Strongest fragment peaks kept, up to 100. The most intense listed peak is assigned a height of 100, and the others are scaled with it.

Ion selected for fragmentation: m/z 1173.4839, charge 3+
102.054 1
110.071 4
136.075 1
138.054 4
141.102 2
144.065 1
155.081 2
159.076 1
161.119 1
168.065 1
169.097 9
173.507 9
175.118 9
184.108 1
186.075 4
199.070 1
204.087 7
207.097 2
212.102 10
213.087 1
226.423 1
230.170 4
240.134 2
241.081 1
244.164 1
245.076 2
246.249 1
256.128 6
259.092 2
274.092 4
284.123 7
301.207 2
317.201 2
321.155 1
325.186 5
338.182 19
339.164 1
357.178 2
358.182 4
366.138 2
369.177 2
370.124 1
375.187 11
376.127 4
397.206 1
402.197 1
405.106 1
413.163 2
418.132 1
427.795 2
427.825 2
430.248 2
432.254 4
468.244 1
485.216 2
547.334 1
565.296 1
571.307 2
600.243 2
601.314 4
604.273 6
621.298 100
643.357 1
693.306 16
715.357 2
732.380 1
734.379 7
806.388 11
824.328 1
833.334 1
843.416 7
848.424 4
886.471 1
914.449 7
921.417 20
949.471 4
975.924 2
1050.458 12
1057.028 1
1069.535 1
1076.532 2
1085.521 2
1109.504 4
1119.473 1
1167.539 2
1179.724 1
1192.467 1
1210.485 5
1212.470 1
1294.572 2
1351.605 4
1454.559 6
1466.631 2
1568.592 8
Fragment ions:
y1 +R	175.118
y2 +Y	338.182
y5 +PGE	621.298
y6 +I	734.379
y7 +N	848.424
y8 +T	949.471
y9 +C(cam)	1109.504
y11 +GQ	1294.572
y12 +G	1351.605
y13 +D	1466.631
y17++	975.924
b1 +(tmt)-S	317.201
b4 +C(cam)TD	693.306
b5 +I	806.388
b6 +D	921.417
b7 +E	1050.458
b8 +C(cam)	1210.485
b10 +ED	1454.559
b11 +N	1568.592
y2-NH3	321.155
y5-NH3	604.273
b8-H2O	1192.467
int PG	155.081
int NP-CO	184.108
int NP	212.102
int DE	245.076
int PGE	284.123
int PNI	325.186
int C(cam)TN	376.127
int IPGE	397.206
int DEC(cam)	405.106
int PNIC(cam)	485.216
int PNIC(cam)D	600.243
immonium E	102.054
immonium Y	136.075
whole tag	230.170
Interpretation: (tmt)-SC(cam)TDIDEC(cam)EDNPNIC(cam)DGGQC(cam)TNIPGEYR - 0.99
Mods: a TMT 6/10/11-plex tag on the N-terminus, carbamidomethylation on C2, carbamidomethylation on C8, carbamidomethylation on C15 and carbamidomethylation on C20
Calculated mass: 3517.4329 Da
Mass error: -0.9 ppm
Share of listed intensity explained: 66%
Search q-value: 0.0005
Protein: Fibrillin-1 (FBN1, P35555)
Protein positions: 1235-1262
Residues whose order the peaks leave open: C2-D4, E9-D10, P12-C15, G18-Q19, P24-E26

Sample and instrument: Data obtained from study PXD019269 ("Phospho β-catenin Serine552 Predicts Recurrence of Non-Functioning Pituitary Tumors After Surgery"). The origin of the sample is Homo sapiens. Phosphoproteomic comparison of non-functioning pituitary neuroendocrine tumours grouped as non-invasive/non-recurrent, invasive and recurrent, aiming to find phosphorylation markers of recurrence after surgery. Tumour lysates were pooled per subgroup, TMT 4-plex labelled, combined, fractionated into 12 fractions and each fraction run in duplicate. Digestion enzyme: trypsin. Spectra were recorded on LTQ Orbitrap using HCD fragmentation.